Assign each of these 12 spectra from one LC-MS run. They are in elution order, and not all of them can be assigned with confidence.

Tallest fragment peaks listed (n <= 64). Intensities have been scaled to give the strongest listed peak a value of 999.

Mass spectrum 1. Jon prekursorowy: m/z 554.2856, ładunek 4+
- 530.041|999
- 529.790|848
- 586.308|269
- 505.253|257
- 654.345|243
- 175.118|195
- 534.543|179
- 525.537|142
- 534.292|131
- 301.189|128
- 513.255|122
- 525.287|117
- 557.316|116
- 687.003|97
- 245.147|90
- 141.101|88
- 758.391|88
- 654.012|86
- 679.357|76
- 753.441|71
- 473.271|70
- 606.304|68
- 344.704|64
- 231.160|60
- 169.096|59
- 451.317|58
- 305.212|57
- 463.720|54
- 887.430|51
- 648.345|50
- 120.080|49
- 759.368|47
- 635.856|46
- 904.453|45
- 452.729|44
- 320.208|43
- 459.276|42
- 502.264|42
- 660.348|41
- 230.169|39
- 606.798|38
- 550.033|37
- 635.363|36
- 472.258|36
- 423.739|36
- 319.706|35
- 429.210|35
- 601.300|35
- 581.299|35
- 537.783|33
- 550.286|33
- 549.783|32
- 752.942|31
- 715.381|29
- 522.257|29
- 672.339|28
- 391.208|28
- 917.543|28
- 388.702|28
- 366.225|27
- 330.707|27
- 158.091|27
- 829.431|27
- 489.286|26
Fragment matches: 175.12 = y1 +R | 489.29 = y4 +GTR | 245.15 = y4^2+ | 388.70 = y7^2+ +SAE | 904.45 = y9 +GA | 452.73 = y9^2+ | 502.26 = y10^2+ +V | 537.78 = y11^2+ +A | 586.31 = y12^2+ +P | 391.21 = y12^3+ | 679.36 = y14^2+ +SV | 758.39 = y16^2+ +SA | 231.16 = b1^2+ +[TMTpro]-R | 429.21 = b5^2+ | 522.26 = b7^2+ +SV | 606.30 = b9^2+ +PA | 158.09 = y1-NH3 | 472.26 = y4-NH3 | 601.30 = y5-NH3 | 672.34 = y6-NH3 | 759.37 = y7-NH3 | 887.43 = y9-NH3 | 301.19 = b3-H3PO4^2+ | 344.70 = b4-H3PO4^2+ | 423.74 = b6-H3PO4^2+ | 463.72 = b6-H2O^2+ | 473.27 = b7-H3PO4^2+ | 513.26 = b7-H2O^2+ | 557.32 = b9-H3PO4^2+ | 635.36 = b11-H3PO4^2+ | 529.79 = precursor-H3PO4^4+ | 549.78 = precursor-H2O^4+ | 550.03 = precursor-NH3^4+ | 141.10 = int. PA-CO | 169.10 = int. PA | 305.21 = whole tag | 530.04 = precursor-H3PO4^4+ isotope | 550.29 = precursor-NH3^4+ isotope
Peptide call: [TMTpro]-RAS[Phospho]SASVPAVGASAEGTRR
Confidence: probable, 95%
Next best: -
Monoisotopic mass: 2213.1238 Da
Precursor mass error: -4.8 ppm
Explained intensity: 68%
Protein's organism: Homo sapiens

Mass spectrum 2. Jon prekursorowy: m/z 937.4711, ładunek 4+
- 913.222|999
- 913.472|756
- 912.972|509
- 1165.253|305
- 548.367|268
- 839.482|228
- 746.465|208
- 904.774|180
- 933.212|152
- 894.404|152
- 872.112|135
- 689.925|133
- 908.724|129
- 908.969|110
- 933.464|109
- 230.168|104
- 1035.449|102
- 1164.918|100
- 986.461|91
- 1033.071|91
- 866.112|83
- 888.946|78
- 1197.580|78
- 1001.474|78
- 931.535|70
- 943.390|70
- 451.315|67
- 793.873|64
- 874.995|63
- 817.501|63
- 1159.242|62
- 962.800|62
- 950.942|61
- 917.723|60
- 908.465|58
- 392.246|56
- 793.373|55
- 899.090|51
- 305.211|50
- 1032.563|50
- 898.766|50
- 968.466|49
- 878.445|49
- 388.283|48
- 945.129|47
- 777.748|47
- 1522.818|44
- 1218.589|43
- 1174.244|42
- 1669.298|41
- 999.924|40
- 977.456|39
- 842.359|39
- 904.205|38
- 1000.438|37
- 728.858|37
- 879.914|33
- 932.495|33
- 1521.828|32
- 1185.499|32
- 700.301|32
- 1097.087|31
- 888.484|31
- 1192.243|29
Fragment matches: 451.32 = y1 +K[TMTpro] | 548.37 = y2 +P | 746.47 = y4 +PT | 817.50 = y5 +A | 689.93 = y7^2+ +K[TMTpro]E | 839.48 = y10^2+ +PSD | 875.00 = y11^2+ +A | 931.54 = y12^2+ +L | 1032.56 = y14^2+ +SD | 1097.09 = y15^2+ +E | 842.36 = b12^2+ | 943.39 = b14^2+ +SD | 999.92 = b15^2+ +L | 1035.45 = b16^2+ +A | 977.46 = b21^3+ | 1218.59 = b9-H3PO4 | 700.30 = b10-H2O^2+ | 728.86 = b11-H3PO4^2+ | 793.37 = b12-H3PO4^2+ | 894.40 = b14-H3PO4^2+ | 950.94 = b15-H3PO4^2+ | 986.46 = b16-H3PO4^2+ | 912.97 = precursor-H3PO4^4+ | 933.21 = precursor-NH3^4+ | 932.50 = int. PSDK[TMTpro]EA | 305.21 = whole tag | 793.87 = b12-H3PO4^2+ isotope | 913.22 = precursor-H3PO4^4+ isotope | 913.47 = precursor-H3PO4^4+ 2nd isotope | 933.46 = precursor-NH3^4+ isotope | 1033.07 = y14^2+ isotope
Peptide call: [TMTpro]-QRGSETGS[Phospho]ETHESDLAPSDK[TMTpro]EAPTPK[TMTpro]
Confidence: outside chance, 35%
Next best: [TMTpro]-QRGS[Phospho]ETGSETHESDLAPSDK[TMTpro]EAPTPK[TMTpro] (outside chance, 30%); [TMTpro]-QRGSET[Phospho]GSETHESDLAPSDK[TMTpro]EAPTPK[TMTpro] (outside chance, 15%); [TMTpro]-QRGSETGSET[Phospho]HESDLAPSDK[TMTpro]EAPTPK[TMTpro] (outside chance, 5%)
Localization is not certain.
Protein's organism: Homo sapiens

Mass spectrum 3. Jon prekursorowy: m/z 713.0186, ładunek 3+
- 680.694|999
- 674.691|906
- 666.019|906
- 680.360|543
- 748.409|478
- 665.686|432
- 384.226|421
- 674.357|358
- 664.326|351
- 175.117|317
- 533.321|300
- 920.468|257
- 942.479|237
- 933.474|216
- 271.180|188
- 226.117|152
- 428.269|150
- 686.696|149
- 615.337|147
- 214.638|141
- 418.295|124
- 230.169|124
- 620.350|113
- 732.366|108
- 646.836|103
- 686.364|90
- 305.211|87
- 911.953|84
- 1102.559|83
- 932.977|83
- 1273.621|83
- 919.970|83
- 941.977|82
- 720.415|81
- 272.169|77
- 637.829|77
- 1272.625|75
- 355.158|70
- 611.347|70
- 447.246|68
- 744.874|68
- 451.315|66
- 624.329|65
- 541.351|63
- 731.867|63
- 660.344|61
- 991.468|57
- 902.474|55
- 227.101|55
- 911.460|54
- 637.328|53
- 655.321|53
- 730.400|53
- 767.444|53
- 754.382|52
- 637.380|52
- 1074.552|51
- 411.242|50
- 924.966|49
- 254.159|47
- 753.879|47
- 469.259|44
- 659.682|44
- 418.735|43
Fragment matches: 175.12 = y1 +R | 428.27 = y3 +PR | 214.64 = y3^2+ | 541.35 = y4 +L | 271.18 = y4^2+ | 767.44 = y6 +PE | 384.23 = y6^2+ | 418.30 = b1 +[TMTpro]-L | 533.32 = b2 +D | 620.35 = b3 +S | 748.41 = b4 +Q | 1102.56 = b7 +PQE | 411.24 = y3-NH3 | 418.74 = y7-H3PO4^2+ | 469.26 = y8-H3PO4^2+ | 753.88 = y13-H3PO4^2+ | 730.40 = b4-H2O | 1272.63 = b9-H3PO4 | 932.98 = b14-H3PO4^2+ | 720.42 = a4 | 680.36 = precursor-H3PO4^3+ | 355.16 = int. PQE | 305.21 = whole tag | 680.69 = precursor-H3PO4^3+ isotope | 754.38 = y13-H3PO4^2+ isotope | 1273.62 = b9-H3PO4 isotope
Peptide call: [TMTpro]-LDSQPQETS[Phospho]PELPRR
Confidence: secure, 98%
Next best: -
Monoisotopic mass: 2136.0537 Da
Precursor mass error: -9.2 ppm
Explained intensity: 44%
Protein's organism: Homo sapiens

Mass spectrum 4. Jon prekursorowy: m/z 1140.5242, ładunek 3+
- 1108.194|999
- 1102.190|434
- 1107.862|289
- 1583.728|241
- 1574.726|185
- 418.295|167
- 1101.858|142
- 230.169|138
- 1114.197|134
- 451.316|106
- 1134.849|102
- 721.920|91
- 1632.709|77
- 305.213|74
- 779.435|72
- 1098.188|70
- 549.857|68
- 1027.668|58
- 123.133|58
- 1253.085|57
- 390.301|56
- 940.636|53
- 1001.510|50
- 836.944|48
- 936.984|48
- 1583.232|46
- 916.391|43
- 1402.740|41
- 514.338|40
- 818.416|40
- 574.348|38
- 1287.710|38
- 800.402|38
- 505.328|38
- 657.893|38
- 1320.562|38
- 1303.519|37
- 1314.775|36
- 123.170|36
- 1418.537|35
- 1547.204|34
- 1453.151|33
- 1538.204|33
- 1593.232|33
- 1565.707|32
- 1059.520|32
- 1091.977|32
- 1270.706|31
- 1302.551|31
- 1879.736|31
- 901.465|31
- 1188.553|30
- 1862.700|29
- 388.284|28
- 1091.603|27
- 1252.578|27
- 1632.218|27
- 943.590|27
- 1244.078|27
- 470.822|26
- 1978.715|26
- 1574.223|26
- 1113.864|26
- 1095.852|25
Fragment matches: 451.32 = y1 +K[TMTpro] | 940.64 = y3 +GK[TMTpro] | 470.82 = y3^2+ | 1027.67 = y4 +S | 514.34 = y4^2+ | 549.86 = y5^2+ +A | 1314.78 = y7 +SE | 657.89 = y7^2+ | 721.92 = y8^2+ +Q | 779.44 = y9^2+ +D | 836.94 = y10^2+ +D | 901.47 = y11^2+ +E | 936.98 = y12^2+ +A | 1001.51 = y13^2+ +E | 1252.58 = y17^2+ | 418.30 = b1 +[TMTpro]-L | 505.33 = b2 +S | 916.39 = b5 +S[Phospho]ED | 1303.52 = b8 +EEE | 1418.54 = b9 +D | 1862.70 = b13 | 1244.08 = y17-NH3^2+ | 574.35 = b3-H3PO4 | 818.42 = b5-H3PO4 | 1320.56 = b9-H3PO4 | 1879.74 = b14-H3PO4 | 390.30 = a1 | 1107.86 = precursor-H3PO4^3+ | 1134.85 = precursor-NH3^3+ | 305.21 = whole tag | 1108.19 = precursor-H3PO4^3+ isotope | 1253.09 = y17^2+ isotope
Peptide call: [TMTpro]-LSS[Phospho]EDEEEDEAEDDQSEASGK[TMTpro]K[TMTpro]
Confidence: probable, 95%
Next best: -
Monoisotopic mass: 3418.5606 Da
Precursor mass error: -2.9 ppm
Explained intensity: 57%
Protein's organism: Homo sapiens

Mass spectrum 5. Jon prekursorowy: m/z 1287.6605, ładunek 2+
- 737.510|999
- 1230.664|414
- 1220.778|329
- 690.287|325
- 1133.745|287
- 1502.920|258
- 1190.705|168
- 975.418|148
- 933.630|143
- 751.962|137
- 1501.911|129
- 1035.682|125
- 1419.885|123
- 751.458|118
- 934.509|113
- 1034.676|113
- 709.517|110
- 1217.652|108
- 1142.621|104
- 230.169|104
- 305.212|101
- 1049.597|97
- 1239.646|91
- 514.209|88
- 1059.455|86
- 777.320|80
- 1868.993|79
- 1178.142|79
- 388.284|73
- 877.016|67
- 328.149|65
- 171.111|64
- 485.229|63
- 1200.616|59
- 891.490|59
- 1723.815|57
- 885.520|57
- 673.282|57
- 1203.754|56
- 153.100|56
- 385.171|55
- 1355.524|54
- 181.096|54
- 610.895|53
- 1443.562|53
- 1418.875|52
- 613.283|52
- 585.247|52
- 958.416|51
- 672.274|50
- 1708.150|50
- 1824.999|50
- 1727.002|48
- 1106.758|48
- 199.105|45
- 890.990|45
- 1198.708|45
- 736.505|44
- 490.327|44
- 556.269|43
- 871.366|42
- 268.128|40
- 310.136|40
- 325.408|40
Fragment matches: 690.29 = y7 | 777.32 = y8 +S | 975.42 = y10 +PT | 737.51 = b1 +[TMTpro]-K[TMTpro] | 933.63 = b3 +PV | 1034.68 = b4 +T | 1133.75 = b5 +V | 1220.78 = b6 +S | 1418.88 = b8 +PT | 672.27 = y7-H2O | 1203.75 = b6-NH3 | 1501.91 = b9-H3PO4 | 751.46 = b9-H3PO4^2+ | 890.99 = b11-NH3^2+ | 709.52 = a1 | 171.11 = int. PT-CO | 181.10 = int. PT-H2O | 199.11 = int. PT | 310.14 = int. PTE-H2O | 328.15 = int. PTE | 385.17 = int. PTEG | 514.21 = int. PTEGE | 585.25 = int. PTEGEA | 305.21 = whole tag | 751.96 = b9-H3PO4^2+ isotope | 891.49 = b11-NH3^2+ isotope | 1035.68 = b4 isotope
Peptide call: [TMTpro]-K[TMTpro]PVTVSPTT[Phospho]PTSPTEGEAS
Confidence: secure, 98%
Next best: -
Monoisotopic mass: 2573.3123 Da
Precursor mass error: -2.3 ppm
Explained intensity: 56%
Protein's organism: Homo sapiens

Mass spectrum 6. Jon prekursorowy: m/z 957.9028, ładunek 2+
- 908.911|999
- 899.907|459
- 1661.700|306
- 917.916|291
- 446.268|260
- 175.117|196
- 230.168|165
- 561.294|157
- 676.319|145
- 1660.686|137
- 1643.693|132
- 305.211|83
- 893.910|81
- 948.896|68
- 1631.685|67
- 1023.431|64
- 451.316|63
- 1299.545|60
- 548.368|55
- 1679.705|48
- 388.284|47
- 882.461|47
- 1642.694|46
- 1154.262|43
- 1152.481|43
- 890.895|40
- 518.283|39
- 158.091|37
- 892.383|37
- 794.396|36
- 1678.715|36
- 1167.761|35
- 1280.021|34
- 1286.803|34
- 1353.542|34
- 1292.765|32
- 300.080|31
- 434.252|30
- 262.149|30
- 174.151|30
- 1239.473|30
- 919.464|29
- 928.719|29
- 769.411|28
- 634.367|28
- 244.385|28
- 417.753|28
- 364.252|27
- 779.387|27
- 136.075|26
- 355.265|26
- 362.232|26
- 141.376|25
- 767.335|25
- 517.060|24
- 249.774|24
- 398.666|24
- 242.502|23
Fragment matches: 175.12 = y1 +R | 446.27 = y4 +SAI | 561.29 = y5 +D | 676.32 = y6 +D | 1023.43 = y9 +MTD | 1152.48 = y10 +E | 1299.55 = y11 +F | 362.23 = b1 +[TMTpro]-G | 892.38 = b5 | 1239.47 = b8 +MTD | 158.09 = y1-NH3 | 518.28 = b3-H3PO4 | 794.40 = b5-H3PO4 | 1642.69 = b13-H3PO4 | 908.91 = precursor-H3PO4^2+ | 948.90 = precursor-H2O^2+ | 305.21 = whole tag
Peptide call: [TMTpro]-GSS[Phospho]FEMTDDDSAIR
Confidence: uncertain, 60%
Next best: [TMTpro]-GS[Phospho]SFEMTDDDSAIR (outside chance, 35%)
Localization is not certain.
Protein's organism: Homo sapiens

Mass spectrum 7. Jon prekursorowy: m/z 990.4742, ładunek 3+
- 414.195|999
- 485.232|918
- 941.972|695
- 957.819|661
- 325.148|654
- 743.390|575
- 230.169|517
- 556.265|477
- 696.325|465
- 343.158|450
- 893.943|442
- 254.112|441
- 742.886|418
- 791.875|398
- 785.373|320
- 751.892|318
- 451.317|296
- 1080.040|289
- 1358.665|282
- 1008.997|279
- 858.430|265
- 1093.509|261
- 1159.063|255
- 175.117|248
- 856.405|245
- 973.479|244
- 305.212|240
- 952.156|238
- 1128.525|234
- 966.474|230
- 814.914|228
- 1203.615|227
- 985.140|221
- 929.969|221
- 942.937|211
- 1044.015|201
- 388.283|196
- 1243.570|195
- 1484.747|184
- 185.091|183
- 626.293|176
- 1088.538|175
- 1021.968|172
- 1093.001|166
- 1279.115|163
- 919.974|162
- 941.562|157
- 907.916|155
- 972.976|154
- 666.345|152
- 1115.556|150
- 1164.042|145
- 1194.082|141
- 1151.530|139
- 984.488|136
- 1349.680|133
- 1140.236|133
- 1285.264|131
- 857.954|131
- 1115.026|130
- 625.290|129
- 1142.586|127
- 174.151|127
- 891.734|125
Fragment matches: 175.12 = y1 +R | 1088.54 = y7 | 791.88 = y13^2+ | 942.94 = y17^2+ | 1021.97 = y19^2+ +SA | 1093.00 = y21^2+ +AA | 1128.53 = y22^2+ +A | 1164.04 = y23^2+ +A | 185.09 = b2 +[Acetyl]-AA | 343.16 = b4 +SA | 414.20 = b5 +A | 485.23 = b6 +A | 556.27 = b7 +A | 785.37 = b10 +SAA | 856.41 = b11 +A | 1243.57 = b16 | 742.89 = y13-H3PO4^2+ | 814.91 = y15-H3PO4^2+ | 858.43 = y16-H3PO4^2+ | 893.94 = y17-H3PO4^2+ | 972.98 = y19-H3PO4^2+ | 1044.02 = y21-H3PO4^2+ | 1194.08 = y25-H3PO4^2+ | 254.11 = b3-H2O | 325.15 = b4-H2O | 625.29 = b8-H2O | 696.33 = b9-H2O | 305.21 = whole tag | 743.39 = y13-H3PO4^2+ isotope | 973.48 = y19-H3PO4^2+ isotope | 1093.51 = y21^2+ isotope
Peptide call: [Acetyl]-AASAAAASAAAASAASGSPGPGEGS[Phospho]AGGEK[TMTpro]R
Confidence: probable, 90%
Next best: -
Monoisotopic mass: 2968.3848 Da
Precursor mass error: +5.4 ppm
Explained intensity: 58%
Protein's organism: Homo sapiens

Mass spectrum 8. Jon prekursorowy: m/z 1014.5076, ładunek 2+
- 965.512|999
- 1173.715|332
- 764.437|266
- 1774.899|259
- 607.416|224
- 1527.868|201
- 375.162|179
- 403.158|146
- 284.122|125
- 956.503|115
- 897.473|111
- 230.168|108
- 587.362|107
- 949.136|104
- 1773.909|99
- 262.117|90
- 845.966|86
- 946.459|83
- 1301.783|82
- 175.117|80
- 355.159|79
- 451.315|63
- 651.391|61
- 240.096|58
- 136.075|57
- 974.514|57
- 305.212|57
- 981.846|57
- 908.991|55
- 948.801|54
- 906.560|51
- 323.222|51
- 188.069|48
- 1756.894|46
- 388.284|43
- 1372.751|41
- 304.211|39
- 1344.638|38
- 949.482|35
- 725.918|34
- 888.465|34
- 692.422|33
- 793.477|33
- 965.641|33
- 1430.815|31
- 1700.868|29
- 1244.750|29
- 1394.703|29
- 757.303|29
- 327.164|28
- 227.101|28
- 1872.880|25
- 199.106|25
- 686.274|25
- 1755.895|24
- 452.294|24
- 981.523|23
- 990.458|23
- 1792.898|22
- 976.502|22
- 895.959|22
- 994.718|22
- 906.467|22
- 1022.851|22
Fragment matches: 175.12 = y1 +R | 607.42 = y2 +K[TMTpro] | 793.48 = y4 +AD | 906.56 = y5 +L | 1173.72 = y8 +PAV | 587.36 = y8^2+ | 1244.75 = y9 +A | 1301.78 = y10 +G | 651.39 = y10^2+ | 1430.82 = y11 +E | 1527.87 = y12 +P | 764.44 = y12^2+ | 845.97 = y13^2+ +Y | 908.99 = y15-H3PO4^2+ | 240.10 = b3-H3PO4 | 403.16 = b4-H3PO4 | 686.27 = b7-H3PO4 | 757.30 = b8-H3PO4 | 1755.90 = b15-H3PO4 | 965.51 = precursor-H3PO4^2+ | 199.11 = int. PE-CO | 227.10 = int. PE | 284.12 = int. PEG | 355.16 = int. PEGA | 136.08 = Imm-Y | 305.21 = whole tag | 1756.89 = b15-H3PO4 isotope
Peptide call: [Acetyl]-AGS[Phospho]YPEGAPAVLADK[TMTpro]R
Confidence: secure, 99%
Next best: -
Monoisotopic mass: 2027.0050 Da
Precursor mass error: -2.1 ppm
Explained intensity: 61%
Protein's organism: Homo sapiens

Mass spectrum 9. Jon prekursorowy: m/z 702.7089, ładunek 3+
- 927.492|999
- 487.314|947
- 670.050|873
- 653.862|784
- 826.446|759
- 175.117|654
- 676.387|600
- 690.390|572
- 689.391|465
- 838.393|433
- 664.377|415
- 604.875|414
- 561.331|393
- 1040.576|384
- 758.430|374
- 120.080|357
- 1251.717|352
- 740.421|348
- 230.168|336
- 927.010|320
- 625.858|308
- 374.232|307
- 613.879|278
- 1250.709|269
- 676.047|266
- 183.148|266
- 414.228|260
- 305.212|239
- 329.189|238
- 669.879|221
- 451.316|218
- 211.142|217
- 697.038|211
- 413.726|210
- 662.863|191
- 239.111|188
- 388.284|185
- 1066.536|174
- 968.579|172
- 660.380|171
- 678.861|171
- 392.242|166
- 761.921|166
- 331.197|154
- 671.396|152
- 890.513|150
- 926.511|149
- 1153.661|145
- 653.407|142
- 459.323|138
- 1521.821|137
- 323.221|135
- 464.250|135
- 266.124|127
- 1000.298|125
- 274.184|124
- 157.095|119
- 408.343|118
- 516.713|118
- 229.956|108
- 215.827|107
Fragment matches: 175.12 = y1 +R | 274.18 = y2 +V | 561.33 = y5 +SIS | 689.39 = y6 +Q | 826.45 = y7 +H | 413.73 = y7^2+ | 927.49 = y8 +T | 464.25 = y8^2+ | 1040.58 = y9 +L | 1153.66 = y10 +L | 1250.71 = y11 +P | 625.86 = y11^2+ | 1521.82 = y14 +PSS | 1066.54 = b7 | 487.31 = b2-H3PO4 | 671.40 = b4-H3PO4 | 758.43 = b5-H3PO4 | 838.39 = b5-H2O | 660.38 = b10-H3PO4^2+ | 670.05 = precursor-H3PO4^3+ | 697.04 = precursor-NH3^3+ | 183.15 = int. LP-CO | 211.14 = int. LP | 239.11 = int. TH | 266.12 = int. HQ | 690.39 = int. PLLTHQ | 305.21 = whole tag | 1251.72 = y11 isotope
Peptide call: [TMTpro]-S[Phospho]LPSSPLLTHQSISVR
Confidence: favoured, 70%
Next best: [TMTpro]-SLPS[Phospho]SPLLTHQSISVR (outside chance, 15%); [TMTpro]-SLPSS[Phospho]PLLTHQSISVR (outside chance, 10%)
Localization is not certain.
Protein's organism: Bos taurus

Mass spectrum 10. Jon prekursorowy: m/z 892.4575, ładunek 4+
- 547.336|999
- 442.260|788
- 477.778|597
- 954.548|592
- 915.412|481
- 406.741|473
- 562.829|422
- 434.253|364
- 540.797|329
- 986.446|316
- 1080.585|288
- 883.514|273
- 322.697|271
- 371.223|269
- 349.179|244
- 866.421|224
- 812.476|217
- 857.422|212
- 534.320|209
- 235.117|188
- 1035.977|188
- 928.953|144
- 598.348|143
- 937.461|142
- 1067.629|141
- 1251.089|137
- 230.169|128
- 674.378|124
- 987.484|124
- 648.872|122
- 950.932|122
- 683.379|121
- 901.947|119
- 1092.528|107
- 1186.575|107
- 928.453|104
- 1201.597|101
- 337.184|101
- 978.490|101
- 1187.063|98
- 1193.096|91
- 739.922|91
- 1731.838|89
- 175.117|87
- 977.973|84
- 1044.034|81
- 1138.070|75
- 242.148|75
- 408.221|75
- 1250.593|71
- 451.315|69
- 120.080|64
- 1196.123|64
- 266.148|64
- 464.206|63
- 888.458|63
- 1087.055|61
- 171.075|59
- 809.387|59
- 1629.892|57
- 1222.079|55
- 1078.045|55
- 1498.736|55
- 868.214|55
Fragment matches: 175.12 = y1 +R | 349.18 = y3 +SS | 464.21 = y4 +D | 1080.59 = y7 +PSK[TMTpro] | 540.80 = y7^2+ | 915.41 = y14^2+ | 950.93 = y15^2+ +A | 986.45 = y16^2+ +A | 1035.98 = y17^2+ +V | 1092.53 = y18^2+ +L | 1222.08 = y21^2+ +ATS | 1250.59 = y22^2+ +G | 434.25 = b1 +[TMTpro]-E | 547.34 = b2 +L | 812.48 = b5 +PPA | 883.51 = b6 +A | 954.55 = b7 +A | 1067.63 = b8 +I | 1731.84 = y14-H3PO4 | 866.42 = y14-H3PO4^2+ | 901.95 = y15-H3PO4^2+ | 937.46 = y16-H3PO4^2+ | 1087.06 = y19-H3PO4^2+ | 1201.60 = y22-H3PO4^2+ | 235.12 = int. PH | 242.15 = int. AIG | 266.15 = int. PPA | 337.18 = int. PPAA | 371.22 = int. SLVA | 408.22 = int. PPAAA | 1251.09 = y22^2+ isotope
Peptide call: [TMTpro]-ELPPAAAIGATSLVAAPHSSSSS[Phospho]PSK[TMTpro]DSSR
Confidence: uncertain, 40%
Next best: [TMTpro]-ELPPAAAIGATSLVAAPHS[Phospho]SSSSPSK[TMTpro]DSSR (outside chance, 20%); [TMTpro]-ELPPAAAIGATSLVAAPHSS[Phospho]SSSPSK[TMTpro]DSSR (outside chance, 15%); [TMTpro]-ELPPAAAIGATSLVAAPHSSS[Phospho]SSPSK[TMTpro]DSSR (outside chance, 10%)
Localization is not certain.

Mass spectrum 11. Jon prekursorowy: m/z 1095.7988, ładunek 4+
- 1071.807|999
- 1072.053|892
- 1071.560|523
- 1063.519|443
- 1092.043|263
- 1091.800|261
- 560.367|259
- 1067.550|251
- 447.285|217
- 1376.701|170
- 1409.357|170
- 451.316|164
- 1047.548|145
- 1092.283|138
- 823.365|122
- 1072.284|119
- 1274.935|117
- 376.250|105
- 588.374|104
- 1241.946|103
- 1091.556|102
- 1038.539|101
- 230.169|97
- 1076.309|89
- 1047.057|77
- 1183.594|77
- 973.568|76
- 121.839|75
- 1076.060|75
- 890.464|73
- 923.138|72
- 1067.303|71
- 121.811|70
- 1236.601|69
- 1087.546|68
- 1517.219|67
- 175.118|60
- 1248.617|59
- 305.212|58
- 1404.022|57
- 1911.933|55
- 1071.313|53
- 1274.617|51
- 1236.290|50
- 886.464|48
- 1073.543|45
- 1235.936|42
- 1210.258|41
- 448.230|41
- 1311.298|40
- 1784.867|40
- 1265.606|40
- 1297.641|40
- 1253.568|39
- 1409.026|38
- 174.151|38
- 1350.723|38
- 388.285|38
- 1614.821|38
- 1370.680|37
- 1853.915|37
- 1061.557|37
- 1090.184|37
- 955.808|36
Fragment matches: 451.32 = y1 +K[TMTpro] | 588.37 = y2 +H | 973.57 = y7 | 376.25 = b1 +[TMTpro]-A | 447.29 = b2 +A | 560.37 = b3 +I | 1614.82 = b12 | 1047.06 = b16-H3PO4^2+ | 1071.31 = precursor-H3PO4^4+ | 305.21 = whole tag
Peptide call: [TMTpro]-AAIPPPVYEEQDRPRS[Phospho]PTGPSNSFLANMGGTVAHK[TMTpro]
Confidence: favoured, 70%
Next best: [TMTpro]-AAIPPPVYEEQDRPRSPTGPSNS[Phospho]FLANMGGTVAHK[TMTpro] (outside chance, 5%); [TMTpro]-AAIPPPVYEEQDRPRSPTGPS[Phospho]NSFLANMGGTVAHK[TMTpro] (outside chance, 5%)
Localization is not certain.
Protein's organism: Homo sapiens

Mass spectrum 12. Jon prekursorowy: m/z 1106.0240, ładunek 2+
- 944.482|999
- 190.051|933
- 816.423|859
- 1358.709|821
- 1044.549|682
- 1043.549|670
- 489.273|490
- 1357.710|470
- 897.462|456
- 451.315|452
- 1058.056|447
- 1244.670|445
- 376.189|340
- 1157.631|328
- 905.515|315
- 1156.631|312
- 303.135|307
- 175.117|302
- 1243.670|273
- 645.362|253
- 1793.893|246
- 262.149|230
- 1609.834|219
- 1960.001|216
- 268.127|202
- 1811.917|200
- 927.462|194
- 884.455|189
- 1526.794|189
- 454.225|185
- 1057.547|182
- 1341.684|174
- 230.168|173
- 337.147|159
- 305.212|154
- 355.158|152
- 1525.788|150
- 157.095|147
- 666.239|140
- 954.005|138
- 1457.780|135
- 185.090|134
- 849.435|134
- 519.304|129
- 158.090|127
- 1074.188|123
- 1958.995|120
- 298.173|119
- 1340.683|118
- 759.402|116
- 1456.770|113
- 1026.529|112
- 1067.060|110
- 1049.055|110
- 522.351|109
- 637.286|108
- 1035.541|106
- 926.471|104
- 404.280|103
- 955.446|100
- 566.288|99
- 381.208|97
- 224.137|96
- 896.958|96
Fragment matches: 175.12 = y1 +R | 262.15 = y2 +S | 376.19 = y3 +N | 489.27 = y4 +L | 645.36 = y6 +GV | 759.40 = y7 +N | 816.42 = y8 +G | 944.48 = y9 +Q | 1043.55 = y10 +V | 1156.63 = y11 +L | 1243.67 = y12 +S | 1357.71 = y13 +N | 1456.77 = y14 +V | 190.05 = b1 +[Acetyl]-M[Oxidation] | 303.14 = b2 +L | 158.09 = y1-NH3 | 926.47 = y9-H2O | 927.46 = y9-NH3 | 1026.53 = y10-NH3 | 1340.68 = y13-NH3 | 1525.79 = y15-H3PO4 | 157.10 = int. GV | 185.09 = int. PS | 298.17 = int. LPS | 666.24 = int. PSTS[Phospho]VN | 1044.55 = y10 isotope | 1157.63 = y11 isotope | 1341.68 = y13-NH3 isotope | 1457.78 = y14 isotope | 1526.79 = y15-H3PO4 isotope
Peptide call: [Acetyl]-M[Oxidation]LPSTS[Phospho]VNSLVQGNGVLNSR
Confidence: favoured, 65%
Next best: [Acetyl]-M[Oxidation]LPS[Phospho]TSVNSLVQGNGVLNSR (outside chance, 25%); [Acetyl]-M[Oxidation]LPST[Phospho]SVNSLVQGNGVLNSR (outside chance, 10%)
Localization is not certain.
Protein's organism: Homo sapiens

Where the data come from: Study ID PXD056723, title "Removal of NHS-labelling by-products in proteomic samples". Species listed for the study: Homo sapiens and Bos taurus. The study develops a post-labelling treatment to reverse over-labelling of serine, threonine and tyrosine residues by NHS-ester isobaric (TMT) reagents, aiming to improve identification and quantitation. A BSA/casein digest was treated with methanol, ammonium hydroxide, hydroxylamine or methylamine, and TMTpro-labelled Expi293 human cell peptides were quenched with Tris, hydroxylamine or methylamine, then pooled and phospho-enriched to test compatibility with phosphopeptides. Conditions of this sample: strain: Expi293; material: cell line tryptic peptides; treatment: pooled quench conditions; extract: phosphopeptide enriched (Zr IMAC); pooled channels: Tris, hydroxylamine, methylamine quench. Cleaved with trypsin. Instrument used: Orbitrap Ascend. Fragmentation used: HCD.